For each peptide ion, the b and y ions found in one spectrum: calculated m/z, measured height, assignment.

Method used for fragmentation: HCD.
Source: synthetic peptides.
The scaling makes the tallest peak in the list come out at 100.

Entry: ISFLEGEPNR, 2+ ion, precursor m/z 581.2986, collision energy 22
(175.119;2) [y1]
(201.123;19) [b2]
(348.192;25) [b3]
(386.215;35) [y3]
(407.706;4) [y7²⁺]
(461.276;17) [b4]
(481.241;48) [y8²⁺]
(515.257;9) [y4]
(524.757;8) [y9²⁺]
(572.279;100) [y5]
(590.318;20) [b5]
(647.340;3) [b6]
(701.321;76) [y6]
(776.383;9) [b7]
(814.405;33) [y7]
(961.474;23) [y8]
(1048.506;15) [y9]

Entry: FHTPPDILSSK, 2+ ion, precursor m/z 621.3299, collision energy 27
(147.113;2) [y1]
(234.145;3) [y2]
(285.135;100) [b2]
(321.177;6) [y3]
(386.182;55) [b3]
(428.742;2) [y8²⁺]
(434.261;3) [y4]
(547.345;6) [y5]
(547.796;12) [y10²⁺]
(662.372;2) [y6]
(695.315;1) [b6]
(759.425;5) [y7]
(808.399;1) [b7]
(856.477;99) [y8]
(921.483;2) [b8]
(957.525;63) [y9]

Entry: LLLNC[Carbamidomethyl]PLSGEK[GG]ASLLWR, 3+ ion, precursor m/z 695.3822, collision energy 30
(175.119;16) [y1]
(227.175;77) [b2]
(340.259;6) [b3]
(361.198;20) [y2]
(454.302;5) [b4]
(474.282;22) [y3]
(494.290;11) [y7²⁺]
(558.812;2) [y8²⁺]
(587.366;11) [y4]
(614.333;7) [b5]
(630.838;14) [y10²⁺]
(674.398;37) [y5]
(687.380;4) [y11²⁺]
(711.386;2) [b6]
(735.907;100) [y12²⁺]
(745.436;46) [y6]
(815.922;58) [y13²⁺]
(872.944;42) [y14²⁺]
(929.486;47) [y15²⁺]
(986.028;10) [y16²⁺]
(987.573;16) [y7]
(1173.637;22) [y9]
(1260.670;28) [y10]
(1373.754;3) [y11]
(1470.806;24) [y12]

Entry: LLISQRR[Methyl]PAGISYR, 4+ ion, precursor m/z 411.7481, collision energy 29
(175.119;2) [y1]
(227.175;3) [b2]
(425.214;2) [y3]
(435.578;5) [y11³⁺]
(467.267;3) [y8²⁺]
(473.272;95) [y12³⁺]
(510.967;100) [y13³⁺]
(553.843;1) [b10²⁺]
(763.410;2) [y7]

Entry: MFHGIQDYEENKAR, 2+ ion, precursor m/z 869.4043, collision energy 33
(175.119;28) [y1]
(246.156;7) [y2]
(374.251;4) [y3]
(416.175;49) [b3]
(473.197;27) [b4]
(488.294;11) [y4]
(576.768;3) [y9²⁺]
(586.281;14) [b5]
(617.337;11) [y5]
(633.310;2) [y10²⁺]
(661.820;11) [y11²⁺]
(714.339;4) [b6]
(730.350;100) [y12²⁺]
(746.379;9) [y6]
(803.884;11) [y13²⁺]
(829.366;5) [b7]
(909.442;35) [y7]
(992.429;2) [b8]
(1024.469;22) [y8]
(1121.472;2) [b9]
(1152.528;47) [y9]
(1250.515;2) [b10]
(1265.612;24) [y10]
(1322.634;79) [y11]
(1364.558;2) [b11]
(1459.692;8) [y12]

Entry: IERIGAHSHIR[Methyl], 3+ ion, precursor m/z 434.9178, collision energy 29
(189.135;36) [y1]
(220.142;16) [y3²⁺]
(243.134;3) [b2]
(263.658;39) [y4²⁺]
(302.219;24) [y2]
(332.188;24) [y5²⁺]
(367.706;2) [y6²⁺]
(389.222;32) [b7²⁺]
(396.217;10) [y7²⁺]
(399.235;4) [b3]
(432.738;15) [b8²⁺]
(439.278;46) [y3]
(452.759;7) [y8²⁺]
(501.267;14) [b9²⁺]
(526.310;100) [y4]
(530.810;10) [y9²⁺]
(557.809;3) [b10²⁺]
(569.341;7) [b5]
(595.331;53) [y10²⁺]
(640.378;84) [b6]
(663.369;7) [y5]
(777.437;17) [b7]
(791.427;3) [y7]
(864.469;6) [b8]

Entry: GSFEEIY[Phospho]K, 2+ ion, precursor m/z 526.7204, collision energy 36
(145.061;7) [b2]
(147.113;15) [y1]
(292.129;3) [b3]
(390.142;100) [y2]
(454.694;2) [y6²⁺]
(503.227;41) [y3]
(632.269;22) [y4]
(761.312;27) [y5]
(908.380;8) [y6]

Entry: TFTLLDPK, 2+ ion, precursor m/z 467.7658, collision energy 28
(147.113;4) [y1]
(244.166;100) [y2]
(249.123;26) [b2]
(350.171;8) [b3]
(359.193;5) [y3]
(417.242;5) [y7²⁺]
(463.255;1) [b4]
(472.277;9) [y4]
(585.361;13) [y5]
(686.408;81) [y6]
(691.366;1) [b6]
(833.477;4) [y7]

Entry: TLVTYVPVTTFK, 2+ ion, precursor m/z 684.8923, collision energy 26
(215.139;100) [b2]
(294.181;1) [y2]
(314.207;28) [b3]
(346.703;1) [y6²⁺]
(395.229;2) [y3]
(415.255;12) [b4]
(496.277;4) [y4]
(528.292;2) [y9²⁺]
(577.826;6) [y10²⁺]
(578.318;7) [b5]
(677.387;4) [b6]
(692.398;53) [y6]
(791.466;24) [y7]
(954.529;26) [y8]
(1055.577;54) [y9]
(1154.646;30) [y10]